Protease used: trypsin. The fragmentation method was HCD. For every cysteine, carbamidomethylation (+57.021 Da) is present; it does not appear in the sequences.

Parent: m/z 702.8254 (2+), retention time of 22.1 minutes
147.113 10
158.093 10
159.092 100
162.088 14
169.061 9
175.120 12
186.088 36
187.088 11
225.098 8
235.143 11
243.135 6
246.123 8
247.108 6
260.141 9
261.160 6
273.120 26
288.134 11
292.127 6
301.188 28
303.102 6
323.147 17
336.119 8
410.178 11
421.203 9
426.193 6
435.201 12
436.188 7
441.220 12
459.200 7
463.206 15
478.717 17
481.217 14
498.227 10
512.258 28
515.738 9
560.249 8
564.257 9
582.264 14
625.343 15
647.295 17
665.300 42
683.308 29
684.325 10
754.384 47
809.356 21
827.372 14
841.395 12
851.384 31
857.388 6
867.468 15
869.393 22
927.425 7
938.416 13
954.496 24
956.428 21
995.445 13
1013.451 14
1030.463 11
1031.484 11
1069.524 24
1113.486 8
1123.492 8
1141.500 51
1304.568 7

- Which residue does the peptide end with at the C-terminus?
  The residue is arginine (R).

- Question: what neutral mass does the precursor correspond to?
  It is 1403.636 Da, since (m/z − 1.00728) × 2 gives that value.

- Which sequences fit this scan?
  DGYDSIEIAHER (0.99)

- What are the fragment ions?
  158.093 -> y1-NH3, 175.120 -> y1, 336.119 -> b3, 441.220 -> y3, 512.258 -> y4, 625.343 -> y5, 754.384 -> y6, 867.468 -> y7, 954.496 -> y8, 1069.524 -> y9